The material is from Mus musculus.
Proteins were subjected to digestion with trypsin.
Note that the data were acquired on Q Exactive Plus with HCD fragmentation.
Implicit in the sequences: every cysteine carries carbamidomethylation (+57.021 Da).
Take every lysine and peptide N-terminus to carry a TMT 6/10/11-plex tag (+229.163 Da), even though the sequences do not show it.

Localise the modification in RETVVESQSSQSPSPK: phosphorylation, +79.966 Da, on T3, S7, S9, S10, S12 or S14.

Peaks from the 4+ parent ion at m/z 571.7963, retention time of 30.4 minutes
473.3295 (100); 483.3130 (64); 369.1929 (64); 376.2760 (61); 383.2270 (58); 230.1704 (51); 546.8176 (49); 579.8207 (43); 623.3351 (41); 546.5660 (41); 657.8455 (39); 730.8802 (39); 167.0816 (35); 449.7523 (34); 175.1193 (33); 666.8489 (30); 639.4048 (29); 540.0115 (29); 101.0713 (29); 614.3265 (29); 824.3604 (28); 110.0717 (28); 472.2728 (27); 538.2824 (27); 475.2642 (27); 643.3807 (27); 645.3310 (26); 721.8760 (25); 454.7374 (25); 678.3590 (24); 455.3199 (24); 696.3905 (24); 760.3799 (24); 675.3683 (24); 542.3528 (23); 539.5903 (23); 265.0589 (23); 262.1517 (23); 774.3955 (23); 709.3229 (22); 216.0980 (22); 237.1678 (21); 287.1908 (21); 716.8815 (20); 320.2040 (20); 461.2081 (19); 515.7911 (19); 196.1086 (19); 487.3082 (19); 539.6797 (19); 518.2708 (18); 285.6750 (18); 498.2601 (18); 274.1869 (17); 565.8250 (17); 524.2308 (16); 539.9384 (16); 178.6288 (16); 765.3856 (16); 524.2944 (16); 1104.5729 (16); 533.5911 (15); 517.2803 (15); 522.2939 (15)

Supporting ion data: y4^2 at 369.1929 and b12^2 at 774.3955. Fit: S14, not S12. On the basis of y4^2 at 369.1929, b10^2 at 666.8489 and b11^2 at 730.8802, the site that fits is S14, not S10. S14, not S9, is consistent with y4^2 at 369.1929, b9^2 at 623.3351 and b11^2 at 730.8802. The modification resides on S14; written in full, RETVVESQSSQSPS[+79.9663]PK.

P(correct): 99%
Matched peaks: 101.0713 immonium Q, 230.1704 intact tag, 237.1678 y2^2, 320.2040 y4-H3PO4^2, 369.1929 y4^2, 376.2760 y1, 455.3199 y2-H2O, 472.2728 b6^2, 473.3295 y2, 515.7911 b7^2, 542.3528 y3-H3PO4, 579.8207 b8^2, 614.3265 b9-H2O^2, 623.3351 b9^2, 639.4048 y4-H3PO4, 657.8455 b10-H2O^2, 666.8489 b10^2, 721.8760 b11-H2O^2, 730.8802 b11^2, 765.3856 b12-H2O^2, 774.3955 b12^2